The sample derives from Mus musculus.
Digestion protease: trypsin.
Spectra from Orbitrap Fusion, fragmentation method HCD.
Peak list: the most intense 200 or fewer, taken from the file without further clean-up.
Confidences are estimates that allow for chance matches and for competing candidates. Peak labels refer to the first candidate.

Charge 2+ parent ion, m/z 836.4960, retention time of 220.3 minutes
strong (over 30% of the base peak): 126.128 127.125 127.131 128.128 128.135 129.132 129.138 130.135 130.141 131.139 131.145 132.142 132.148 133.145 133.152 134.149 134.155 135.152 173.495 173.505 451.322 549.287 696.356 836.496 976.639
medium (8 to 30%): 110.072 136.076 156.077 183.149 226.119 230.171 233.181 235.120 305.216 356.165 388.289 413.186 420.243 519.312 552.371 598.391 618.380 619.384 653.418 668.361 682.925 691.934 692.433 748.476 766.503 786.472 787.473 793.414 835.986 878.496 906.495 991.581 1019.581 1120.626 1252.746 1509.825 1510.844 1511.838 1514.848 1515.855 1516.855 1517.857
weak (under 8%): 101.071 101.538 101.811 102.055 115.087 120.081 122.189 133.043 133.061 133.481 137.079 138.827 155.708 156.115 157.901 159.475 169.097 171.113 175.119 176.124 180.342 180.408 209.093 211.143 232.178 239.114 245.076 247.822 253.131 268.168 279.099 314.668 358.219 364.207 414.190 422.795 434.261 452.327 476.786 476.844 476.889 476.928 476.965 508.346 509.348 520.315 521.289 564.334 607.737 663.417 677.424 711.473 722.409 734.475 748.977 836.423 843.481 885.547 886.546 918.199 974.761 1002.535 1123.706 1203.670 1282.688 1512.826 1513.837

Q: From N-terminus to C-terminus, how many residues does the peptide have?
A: 9 residues in total.

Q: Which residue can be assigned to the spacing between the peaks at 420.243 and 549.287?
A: The gap is 129.044, which matches glutamate (E), residue mass 129.043.

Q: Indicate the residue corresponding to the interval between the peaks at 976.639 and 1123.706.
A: The residue matching the gap of 147.067 is phenylalanine (F), residue mass 147.068.

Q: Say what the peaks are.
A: 836.50: p²⁺; 133.15: reporter ion; 133.15: reporter ion; 135.15: reporter ion; 131.15: reporter ion; 130.14: reporter ion; 134.15: reporter ion; 129.13: reporter ion; 128.14: reporter ion; 127.13: reporter ion; 128.13: reporter ion; 132.14: reporter ion; 130.14: reporter ion; 131.14: reporter ion; 451.32: y1; 134.16: reporter ion; 976.64: y6; 132.15: reporter ion; 696.36: b3; 126.13: reporter ion; 127.13: reporter ion; 129.14: reporter ion; 549.29: b2; 653.42: y3; 420.24: b1; 552.37: y2; 668.36: a3; 906.50: b5; 1019.58: b6; 305.22: cleaved tag; 766.50: y4; 793.41: b4; 1252.75: y8; 878.50: a5; 991.58: a6; 1120.63: b7; 120.08: imm. F; 452.33: y1 M+1; 1123.71: y7; 521.29: a2; 1203.67: b8-H2O; 102.06: imm. E

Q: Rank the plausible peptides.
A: [+304.2071]-DEFPLLTTK[+304.2071] 0.99

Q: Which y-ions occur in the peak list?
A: y1, y2, y3, y4, y6, y7 and y8.

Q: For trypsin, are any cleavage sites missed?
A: No missed sites.

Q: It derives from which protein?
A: Thymidylate synthase (Tyms, P07607), residues 63 to 71.

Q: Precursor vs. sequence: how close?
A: Referenced to the computed m/z of 836.4943, the error is +2.0 ppm.